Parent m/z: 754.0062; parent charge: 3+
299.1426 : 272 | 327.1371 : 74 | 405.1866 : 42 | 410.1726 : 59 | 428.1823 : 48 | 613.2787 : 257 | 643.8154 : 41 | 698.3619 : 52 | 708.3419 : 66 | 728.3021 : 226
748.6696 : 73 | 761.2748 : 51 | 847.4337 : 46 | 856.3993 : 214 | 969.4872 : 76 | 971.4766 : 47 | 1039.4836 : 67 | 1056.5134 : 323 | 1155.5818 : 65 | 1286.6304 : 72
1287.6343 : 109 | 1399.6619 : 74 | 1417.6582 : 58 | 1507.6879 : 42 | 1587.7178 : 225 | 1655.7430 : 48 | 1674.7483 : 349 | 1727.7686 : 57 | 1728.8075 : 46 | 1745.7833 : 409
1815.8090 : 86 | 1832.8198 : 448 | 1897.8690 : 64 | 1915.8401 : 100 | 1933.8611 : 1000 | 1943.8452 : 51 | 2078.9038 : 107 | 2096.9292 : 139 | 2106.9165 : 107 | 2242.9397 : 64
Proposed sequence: YYTSASGDEMVSLKDYC(pam)TR, secure
PTMs: propionamide on C17 | Chemical formula: C96H146N24O35S2 | Intensity explained: 85% | Backbone bonds with an ion: 14 of 18 | Protein's organism: Homo sapiens | Residues the ladder does not order: G7-D8, Y16-R19
Annotated peaks: y(4) 613.2787 | y(5) +D 728.3021 | y(6) +K 856.3993 | y(7) +L 969.4872 | y(8) +S 1056.5134 | y(9) +V 1155.5818 | y(10) +M 1286.6304 | y(10)²⁺ 643.8154 | y(11)²⁺ +E 708.3419 | y(13) +GD 1587.7178 | y(14) +S 1674.7483 | y(15) +A 1745.7833 | y(16) +S 1832.8198 | y(17) +T 1933.8611 | y(18) +Y 2096.9292 | b(2) +YY 327.1371 | b(3) +T 428.1823 | y(8)-NH3 1039.4836 | y(15)-H2O 1727.7686 | y(16)-NH3 1815.8090 | y(17)-H2O 1915.8401 | y(18)-H2O 2078.9038 | b(3)-H2O 410.1726 | a(2) 299.1426 | y(10) M+1 1287.6343

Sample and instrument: Sample origin: Homo sapiens. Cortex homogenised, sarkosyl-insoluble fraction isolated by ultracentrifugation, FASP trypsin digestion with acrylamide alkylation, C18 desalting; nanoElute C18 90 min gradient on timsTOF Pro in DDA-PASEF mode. Digest: trypsin. Instrument = timsTOF Pro.